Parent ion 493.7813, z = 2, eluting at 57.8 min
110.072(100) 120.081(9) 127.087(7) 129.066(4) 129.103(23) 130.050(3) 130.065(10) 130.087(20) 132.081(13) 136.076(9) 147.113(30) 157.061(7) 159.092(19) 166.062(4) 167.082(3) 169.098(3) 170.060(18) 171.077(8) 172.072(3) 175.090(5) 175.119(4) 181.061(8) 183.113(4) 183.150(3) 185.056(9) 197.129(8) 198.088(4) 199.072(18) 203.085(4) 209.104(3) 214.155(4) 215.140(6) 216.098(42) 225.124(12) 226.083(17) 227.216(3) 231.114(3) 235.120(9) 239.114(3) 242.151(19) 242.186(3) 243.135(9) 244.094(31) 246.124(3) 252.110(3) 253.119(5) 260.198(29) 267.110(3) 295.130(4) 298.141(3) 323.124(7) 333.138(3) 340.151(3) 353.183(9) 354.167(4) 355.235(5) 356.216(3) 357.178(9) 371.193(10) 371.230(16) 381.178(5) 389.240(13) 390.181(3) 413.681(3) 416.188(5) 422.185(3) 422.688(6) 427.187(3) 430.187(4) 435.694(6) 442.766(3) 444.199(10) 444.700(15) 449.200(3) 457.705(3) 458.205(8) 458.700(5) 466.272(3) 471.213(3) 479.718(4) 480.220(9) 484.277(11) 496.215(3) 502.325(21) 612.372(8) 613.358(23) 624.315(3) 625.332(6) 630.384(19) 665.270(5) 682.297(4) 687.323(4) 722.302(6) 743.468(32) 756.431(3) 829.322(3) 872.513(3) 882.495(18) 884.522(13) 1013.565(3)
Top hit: NELQIELK
Match probability: 0.99
Mods: none; Molecular formula: C43H75N11O15; Matched intensity: 40%; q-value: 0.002; Organism: Danio rerio; Precursor neutral mass: 985.548 Da
Assigned peaks:
mz,ion
129.103,y1-H2O
130.087,y1-NH3
147.113,y1
216.098,a2
226.083,b2-H2O
242.186,y2-H2O
244.094,b2
260.198,y2
340.151,b3-NH3
353.183,int ELQ-H2O
355.235,int LQI
356.216,int IEL
357.178,b3
371.193,int ELQ
371.230,y3-H2O
389.240,y3
484.277,int ELQI
502.325,y4
612.372,y5-H2O
613.358,y5-NH3
630.384,y5
743.468,y6
872.513,y7

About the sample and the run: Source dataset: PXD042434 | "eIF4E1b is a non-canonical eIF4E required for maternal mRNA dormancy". Derived from Danio rerio. Cleavage enzyme: trypsin. The peptide ions were fragmented by HCD.